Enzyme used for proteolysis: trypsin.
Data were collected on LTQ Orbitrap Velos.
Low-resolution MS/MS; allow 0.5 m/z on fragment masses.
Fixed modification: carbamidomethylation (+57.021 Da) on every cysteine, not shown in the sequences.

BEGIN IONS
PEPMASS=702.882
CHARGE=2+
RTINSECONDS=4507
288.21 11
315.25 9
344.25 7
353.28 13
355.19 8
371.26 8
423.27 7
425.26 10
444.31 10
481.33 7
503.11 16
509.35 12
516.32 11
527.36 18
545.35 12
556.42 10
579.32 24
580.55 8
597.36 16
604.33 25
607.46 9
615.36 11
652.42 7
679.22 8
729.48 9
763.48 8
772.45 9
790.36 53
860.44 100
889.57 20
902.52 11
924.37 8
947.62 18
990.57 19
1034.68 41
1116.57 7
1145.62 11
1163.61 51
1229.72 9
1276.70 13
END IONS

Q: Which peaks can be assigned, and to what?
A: 763.48 is y6, 860.44 is y7 +P, 947.62 is y8 +S, 1034.68 is y9 +S, 1163.61 is y10 +E, 1276.70 is y11 +L, 371.26 is b3 +KLE, 545.35 is b5 +SS, 902.52 is b8 +PFI, 516.32 is b9^2 +E, 1145.62 is y10-H2O, 353.28 is b3-H2O, 527.36 is b5-H2O, 772.45 is b7-NH3

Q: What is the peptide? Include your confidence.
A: KLESSPFIEQAR (99%)